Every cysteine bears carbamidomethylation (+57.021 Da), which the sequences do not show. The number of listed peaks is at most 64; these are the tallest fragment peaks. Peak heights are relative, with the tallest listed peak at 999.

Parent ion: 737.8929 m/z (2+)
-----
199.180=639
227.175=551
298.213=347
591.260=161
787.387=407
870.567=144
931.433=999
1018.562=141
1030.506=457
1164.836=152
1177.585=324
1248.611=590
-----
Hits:
1. IIAFVGSPVAEDEK (90%)
Modified residues: none; Formula: C67H107N15O22; Theoretical neutral mass: 1473.7715 Da; Mass error: -0.2 ppm; Source protein: 26S proteasome non-ATPase regulatory subunit 4 (BV898_18047, A0A9X6NJ28); Neutral mass: 1473.771 Da
Fragment annotation: a2 (199.180) | b2 (227.175) | b3 (298.213) | y5 (591.260) | y7 (787.387) | y9 (931.433) | y10 (1030.506) | y11 (1177.585) | y12 (1248.611)

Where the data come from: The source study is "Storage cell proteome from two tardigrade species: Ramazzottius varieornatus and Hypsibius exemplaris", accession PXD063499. Species in the dataset: Ramazzottius varieornatus and Hypsibius exemplaris. Sample details: material: storage cells; treatment: starved 48 h. The proteins were cleaved with trypsin. The instrument in this experiment was Orbitrap Exploris 480; ions were fragmented by HCD.